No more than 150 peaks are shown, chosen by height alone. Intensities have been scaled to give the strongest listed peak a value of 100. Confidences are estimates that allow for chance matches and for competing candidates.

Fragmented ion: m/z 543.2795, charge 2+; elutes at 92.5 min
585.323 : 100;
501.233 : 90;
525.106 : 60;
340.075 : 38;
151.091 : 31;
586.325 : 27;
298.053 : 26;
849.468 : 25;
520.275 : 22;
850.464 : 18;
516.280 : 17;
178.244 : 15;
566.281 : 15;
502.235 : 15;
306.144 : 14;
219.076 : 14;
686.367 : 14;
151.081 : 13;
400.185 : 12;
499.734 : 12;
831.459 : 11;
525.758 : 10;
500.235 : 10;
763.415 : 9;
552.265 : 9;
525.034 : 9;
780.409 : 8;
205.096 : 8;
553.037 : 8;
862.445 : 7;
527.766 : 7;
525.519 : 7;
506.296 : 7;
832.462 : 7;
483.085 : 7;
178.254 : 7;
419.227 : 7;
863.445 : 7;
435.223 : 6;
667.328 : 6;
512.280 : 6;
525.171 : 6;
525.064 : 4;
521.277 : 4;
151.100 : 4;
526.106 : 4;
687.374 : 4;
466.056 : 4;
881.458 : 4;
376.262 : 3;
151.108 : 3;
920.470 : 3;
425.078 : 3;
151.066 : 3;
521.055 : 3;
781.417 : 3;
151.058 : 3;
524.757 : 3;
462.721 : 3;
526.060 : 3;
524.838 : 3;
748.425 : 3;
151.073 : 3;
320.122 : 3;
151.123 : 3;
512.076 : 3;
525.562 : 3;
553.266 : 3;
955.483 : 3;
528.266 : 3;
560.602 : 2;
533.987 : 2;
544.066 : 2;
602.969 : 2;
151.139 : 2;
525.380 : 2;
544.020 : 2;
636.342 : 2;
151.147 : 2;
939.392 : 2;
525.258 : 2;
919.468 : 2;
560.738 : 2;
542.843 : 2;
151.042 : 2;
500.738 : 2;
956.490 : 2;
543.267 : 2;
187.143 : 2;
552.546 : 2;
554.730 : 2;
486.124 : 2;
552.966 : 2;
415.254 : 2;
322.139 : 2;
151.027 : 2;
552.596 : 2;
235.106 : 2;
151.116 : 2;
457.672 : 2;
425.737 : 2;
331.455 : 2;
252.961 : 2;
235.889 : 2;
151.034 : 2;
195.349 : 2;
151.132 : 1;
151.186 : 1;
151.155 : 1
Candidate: TLQEITFSF
Estimated probability: 30%
Competing matches: FASLTFEGTL, probability 10%
The fragments do not clearly separate these candidates.
Peak assignments (best match):
a2: 187.14
y2-18: 235.11
y3: 400.19
y4: 501.23
y4 iso1: 502.24
b5: 585.32
b5 iso1: 586.33
b6: 686.37
b6 iso1: 687.37
b8: 920.47

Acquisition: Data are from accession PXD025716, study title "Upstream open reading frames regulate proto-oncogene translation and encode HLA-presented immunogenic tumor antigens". The sample was taken from Homo sapiens. Conditions of this sample: material: CD34-enriched hematopoietic progenitor cells from mobilized blood; clinical group: benign (no hematological malignancy); extract: HLA class I peptides (W6/32 immunoaffinity); method: nano-LC-MS/MS, Orbitrap Fusion Lumos, CID, positive. No protease was added before measurement. MS/MS fragmentation: CID.